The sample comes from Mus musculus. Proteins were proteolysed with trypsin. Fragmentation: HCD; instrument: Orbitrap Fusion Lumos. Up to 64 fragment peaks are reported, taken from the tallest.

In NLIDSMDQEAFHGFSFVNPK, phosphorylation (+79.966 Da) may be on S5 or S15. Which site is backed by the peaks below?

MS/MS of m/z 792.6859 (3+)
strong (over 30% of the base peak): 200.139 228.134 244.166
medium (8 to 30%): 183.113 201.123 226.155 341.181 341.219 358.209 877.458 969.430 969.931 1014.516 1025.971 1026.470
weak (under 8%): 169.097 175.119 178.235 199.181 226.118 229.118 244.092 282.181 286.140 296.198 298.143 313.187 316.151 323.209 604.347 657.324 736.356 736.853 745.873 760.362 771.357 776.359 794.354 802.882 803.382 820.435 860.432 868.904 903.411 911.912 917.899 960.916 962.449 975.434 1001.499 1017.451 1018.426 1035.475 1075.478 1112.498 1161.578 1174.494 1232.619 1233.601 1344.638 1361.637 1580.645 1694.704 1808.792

Checked against y6 at 771.357, y8 at 975.434 and y9 at 1112.498: S15 fits, no fit for S5. The residue carrying it is S15: NLIDSMDQEAFHGFS[Phospho]FVNPK.

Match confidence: almost certain
Peak labels:
200.139	a2
201.123	internal ID-CO
226.155	y2-H2O
228.134	b2
229.118	internal ID
244.092	internal DQ
244.166	y2
298.143	internal IDS-H2O
316.151	internal IDS
323.209	b3-H2O
341.181	y3-NH3
341.219	b3
358.209	y3
604.347	y5
771.357	y6
794.354	y13++
802.882	y14-H3PO4++
803.382	y14-H3PO4++ M+1
820.435	y7-H3PO4
877.458	y8-H3PO4
911.912	y16-H3PO4++
960.916	y16++
969.430	y17-H3PO4++
969.931	y17-H3PO4++ M+1
975.434	y8
1014.516	y9-H3PO4
1018.426	y17++
1025.971	y18-H3PO4++
1026.470	y18-H3PO4++ M+1
1112.498	y9
1161.578	y10-H3PO4
1232.619	y11-H3PO4